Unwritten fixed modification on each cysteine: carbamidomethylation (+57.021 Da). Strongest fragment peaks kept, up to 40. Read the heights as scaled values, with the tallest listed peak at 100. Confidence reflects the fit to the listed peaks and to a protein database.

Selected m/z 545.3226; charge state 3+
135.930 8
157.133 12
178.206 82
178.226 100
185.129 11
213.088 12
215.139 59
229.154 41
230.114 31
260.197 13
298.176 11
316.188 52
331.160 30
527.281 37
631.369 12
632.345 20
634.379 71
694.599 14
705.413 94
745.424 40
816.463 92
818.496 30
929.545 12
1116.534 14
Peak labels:
ion	m/z
y2	260.197
y6	634.379
y7	705.413
y8	818.496
b4	632.345
b5	745.424
b6	816.463
b7	929.545
int. LA-CO	157.133
int. LA	185.129
Proposed peptides:
1. LK[+114.0429]EFLALASSSLLK	90%
Molecular formula: C75H128N18O22
Monoisotopic mass: 1632.9451 Da
Precursor error: +0.6 ppm
Explained intensity: 44%
From protein: Nck-associated protein 1 (NCKAP1, Q9Y2A7)

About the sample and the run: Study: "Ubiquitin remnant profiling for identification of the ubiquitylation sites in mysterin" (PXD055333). Sample species: Homo sapiens. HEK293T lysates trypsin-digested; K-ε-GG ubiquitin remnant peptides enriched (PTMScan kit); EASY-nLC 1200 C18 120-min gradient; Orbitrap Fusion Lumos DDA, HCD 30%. Recorded for this sample: strain: HEK293T; material: cells; genotype: mysterin wild type overexpression; extract: K-ε-GG ubiquitin remnant peptide enrichment. Cleavage enzyme: trypsin. Which instrument and fragmentation? Orbitrap Fusion Lumos and HCD.